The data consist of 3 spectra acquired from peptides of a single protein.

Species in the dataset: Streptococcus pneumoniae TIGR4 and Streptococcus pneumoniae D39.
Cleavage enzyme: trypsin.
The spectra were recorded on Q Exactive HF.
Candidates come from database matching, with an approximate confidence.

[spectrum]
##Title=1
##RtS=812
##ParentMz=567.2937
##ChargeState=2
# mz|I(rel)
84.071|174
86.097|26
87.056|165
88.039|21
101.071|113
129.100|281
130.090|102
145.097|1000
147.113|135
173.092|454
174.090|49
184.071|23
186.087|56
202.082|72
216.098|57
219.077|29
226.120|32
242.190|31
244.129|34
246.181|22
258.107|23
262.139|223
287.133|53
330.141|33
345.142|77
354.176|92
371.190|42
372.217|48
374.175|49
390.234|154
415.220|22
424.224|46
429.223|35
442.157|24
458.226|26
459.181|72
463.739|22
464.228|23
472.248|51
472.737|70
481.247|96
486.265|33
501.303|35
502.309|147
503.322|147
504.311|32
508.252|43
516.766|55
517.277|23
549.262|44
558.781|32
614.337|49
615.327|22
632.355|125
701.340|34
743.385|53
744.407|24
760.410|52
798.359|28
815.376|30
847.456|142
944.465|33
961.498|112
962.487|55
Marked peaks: 147.11 (y1 +K) | 262.14 (y2 +D) | 390.23 (y3 +K) | 503.32 (y4 +L) | 632.36 (y5 +E) | 760.41 (y6 +Q) | 847.46 (y7 +S) | 424.22 (y7(2+)) | 961.50 (y8 +N) | 481.25 (y8(2+)) | 516.77 (y9(2+) +A) | 173.09 (b2 +TA) | 287.13 (b3 +N) | 244.13 (y2-18) | 372.22 (y3-18) | 615.33 (y5-17) | 743.39 (y6-17) | 415.22 (y7-18(2+)) | 944.47 (y8-17) | 472.25 (y8-18(2+)) | 472.74 (y8-17(2+)) | 508.25 (y9-17(2+)) | 145.10 (a2) | 558.78 (p-17(2+)) | 184.07 (int(NS-18)) | 186.09 (int(AN)) | 202.08 (int(NS)) | 216.10 (int(SQ)) | 258.11 (int(QE)) | 330.14 (int(NSQ)) | 345.14 (int(SQE)) | 371.19 (int(QEL)) | 458.23 (int(SQEL)) | 459.18 (int(NSQE)) | 86.10 (immonium L/I) | 87.06 (immonium N) | 88.04 (immonium D) | 101.07 (immonium Q)
Suggested sequence: TANSQELKDK, 99%

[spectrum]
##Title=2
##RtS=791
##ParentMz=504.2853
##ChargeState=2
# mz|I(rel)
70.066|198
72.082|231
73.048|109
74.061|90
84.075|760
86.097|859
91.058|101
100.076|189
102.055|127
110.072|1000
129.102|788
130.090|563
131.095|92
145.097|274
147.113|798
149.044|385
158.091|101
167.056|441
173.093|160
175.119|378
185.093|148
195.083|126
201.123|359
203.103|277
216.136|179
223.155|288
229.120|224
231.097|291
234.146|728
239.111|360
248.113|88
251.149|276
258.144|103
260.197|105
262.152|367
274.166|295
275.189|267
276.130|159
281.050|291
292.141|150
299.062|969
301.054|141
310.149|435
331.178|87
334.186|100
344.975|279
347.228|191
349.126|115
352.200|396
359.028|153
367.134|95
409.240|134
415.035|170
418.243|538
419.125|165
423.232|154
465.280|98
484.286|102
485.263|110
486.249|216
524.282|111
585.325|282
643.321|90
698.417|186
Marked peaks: 147.11 (y1 +K) | 234.15 (y2 +S) | 347.23 (y3 +L) | 484.29 (y4 +H) | 585.33 (y5 +T) | 698.42 (y6 +I) | 418.24 (y7(2+) +H) | 173.09 (b2 +AT) | 310.15 (b3 +H) | 423.23 (b4 +I) | 524.28 (b5 +T) | 331.18 (b6(2+) +H) | 129.10 (y1-18) | 216.14 (y2-18) | 409.24 (y7-18(2+)) | 292.14 (b3-18) | 643.32 (b6-18) | 145.10 (a2) | 334.19 (int(THI-18)) | 352.20 (int(THI)) | 465.28 (int(ITHL)) | 74.06 (immonium T) | 86.10 (immonium L/I) | 110.07 (immonium H)
Suggested sequence: ATHITHLSK, 99%

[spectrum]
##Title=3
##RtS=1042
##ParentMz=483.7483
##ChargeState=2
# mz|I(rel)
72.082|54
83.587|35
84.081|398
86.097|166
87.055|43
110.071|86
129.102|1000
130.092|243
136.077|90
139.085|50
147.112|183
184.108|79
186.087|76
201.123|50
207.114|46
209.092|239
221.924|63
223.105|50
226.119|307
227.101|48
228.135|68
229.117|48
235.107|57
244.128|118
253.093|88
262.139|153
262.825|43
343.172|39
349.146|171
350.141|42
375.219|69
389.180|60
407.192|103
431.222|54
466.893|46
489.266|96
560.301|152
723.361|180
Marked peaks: 147.11 (y1 +K) | 262.14 (y2 +D) | 375.22 (y3 +L) | 489.27 (y4 +N) | 560.30 (y5 +A) | 723.36 (y6 +Y) | 244.13 (b2 +DK) | 407.19 (b3 +Y) | 129.10 (y1-18) | 226.12 (b2-18) | 227.10 (b2-17) | 389.18 (b3-18) | 84.08 (immonium K-17) | 86.10 (immonium L/I) | 87.06 (immonium N) | 136.08 (immonium Y)
Suggested sequence: DKYANLDK, 99%

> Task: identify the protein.
Lysine--tRNA ligase (lysS, Q04LI2, Streptococcus pneumoniae).

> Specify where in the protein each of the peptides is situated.
TANSQELKDK (38-47), DKYANLDK (46-53), ATHITHLSK (134-142).

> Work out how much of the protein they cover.
They account for 25 of the protein's 496 residues (5%).